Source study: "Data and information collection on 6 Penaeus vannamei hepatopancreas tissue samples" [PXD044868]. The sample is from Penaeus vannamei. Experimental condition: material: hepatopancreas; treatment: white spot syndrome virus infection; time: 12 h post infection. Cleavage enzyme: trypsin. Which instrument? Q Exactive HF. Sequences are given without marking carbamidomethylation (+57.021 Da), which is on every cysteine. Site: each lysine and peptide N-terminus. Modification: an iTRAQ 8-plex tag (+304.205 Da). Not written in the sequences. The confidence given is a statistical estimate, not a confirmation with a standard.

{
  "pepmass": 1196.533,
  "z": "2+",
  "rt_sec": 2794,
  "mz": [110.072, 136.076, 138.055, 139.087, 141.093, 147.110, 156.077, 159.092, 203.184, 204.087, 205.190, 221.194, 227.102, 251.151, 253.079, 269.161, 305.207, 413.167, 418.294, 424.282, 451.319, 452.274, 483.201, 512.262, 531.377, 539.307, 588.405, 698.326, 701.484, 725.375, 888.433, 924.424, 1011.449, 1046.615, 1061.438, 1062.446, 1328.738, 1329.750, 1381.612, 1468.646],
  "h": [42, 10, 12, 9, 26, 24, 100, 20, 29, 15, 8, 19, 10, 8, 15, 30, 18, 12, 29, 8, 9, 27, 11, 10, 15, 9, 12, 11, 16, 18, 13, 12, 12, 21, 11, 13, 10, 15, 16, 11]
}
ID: FSGEYGTGYDSPEGEGWLH
Certainty: very high
Modified residues: only the fixed ones
Formula: C101[13C]7H146N25[15N]O36
Theoretical neutral mass: 2391.0598 Da
Explained intensity: 53%
Backbone bonds with an ion: 10 of 18
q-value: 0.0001
Neutral mass: 2391.051 Da
Residues the ladder does not order: G3-E4, G6-D10, P12-E13, G14-E15, G16-W17
Fragment annotation:
m/z 156.077: y1
m/z 269.161: y2
m/z 512.262: y4
m/z 698.326: y6
m/z 924.424: y8
m/z 1011.449: y9
m/z 452.274: b1
m/z 539.307: b2
m/z 725.375: b4
m/z 888.433: b5
m/z 1381.612: b10
m/z 1468.646: b11
m/z 251.151: y2-H2O
m/z 424.282: a1
m/z 227.102: internal PE
m/z 413.167: internal PEGE
m/z 110.072: imm(H)
m/z 136.076: imm(Y)
m/z 159.092: imm(W)